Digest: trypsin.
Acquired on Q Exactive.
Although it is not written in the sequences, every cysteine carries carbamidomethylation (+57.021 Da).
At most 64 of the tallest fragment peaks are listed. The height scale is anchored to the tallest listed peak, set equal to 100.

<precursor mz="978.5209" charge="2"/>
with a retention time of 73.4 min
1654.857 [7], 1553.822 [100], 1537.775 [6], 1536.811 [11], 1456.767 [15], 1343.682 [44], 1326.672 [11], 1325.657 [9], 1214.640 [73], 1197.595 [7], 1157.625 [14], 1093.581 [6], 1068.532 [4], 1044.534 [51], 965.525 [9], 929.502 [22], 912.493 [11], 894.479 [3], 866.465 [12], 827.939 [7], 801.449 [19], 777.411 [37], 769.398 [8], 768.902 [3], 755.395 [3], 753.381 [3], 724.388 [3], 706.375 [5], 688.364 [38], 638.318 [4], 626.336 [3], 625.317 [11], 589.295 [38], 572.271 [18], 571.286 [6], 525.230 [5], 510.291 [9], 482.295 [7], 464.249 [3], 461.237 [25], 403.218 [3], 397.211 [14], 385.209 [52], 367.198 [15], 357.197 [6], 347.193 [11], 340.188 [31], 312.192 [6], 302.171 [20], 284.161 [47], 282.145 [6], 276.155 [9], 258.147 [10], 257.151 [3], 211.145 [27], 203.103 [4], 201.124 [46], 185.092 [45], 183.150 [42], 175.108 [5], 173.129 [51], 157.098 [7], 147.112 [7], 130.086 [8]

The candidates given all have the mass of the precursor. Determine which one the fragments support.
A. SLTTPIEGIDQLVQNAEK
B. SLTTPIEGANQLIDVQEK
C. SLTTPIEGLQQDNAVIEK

A

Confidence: 99%
Peaks accounted for: {"y14": 1553.822, "y11": 1214.640, "b4-H2O": 385.209, "a2": 173.129, "y9": 1044.534, "b3-H2O": 284.161, "b2": 201.124, "internal TT-H2O": 185.092, "y12": 1343.682, "internal PI-CO": 183.150, "y6": 688.364, "y5": 589.295, "y14^2": 777.411, "internal PIE": 340.188, "internal PI": 211.145, "y4": 461.237, "y8": 929.502, "b3": 302.171, "y7": 801.449, "y5-NH3": 572.271, "y13": 1456.767, "internal PIEG": 397.211, "y10": 1157.625, "internal PIEGID": 625.317, "y3": 347.193, "y2-H2O": 258.147, "internal PIEGI": 510.291, "y2": 276.155, "y1-NH3": 130.086, "y1": 147.112, "y15^2": 827.939, "y15": 1654.857, "internal TPI": 312.192, "y5-H2O": 571.286, "internal TT-CO": 175.108, "internal TT": 203.103, "b7-H2O": 724.388, "y14-NH3^2": 768.902, "b4": 403.218}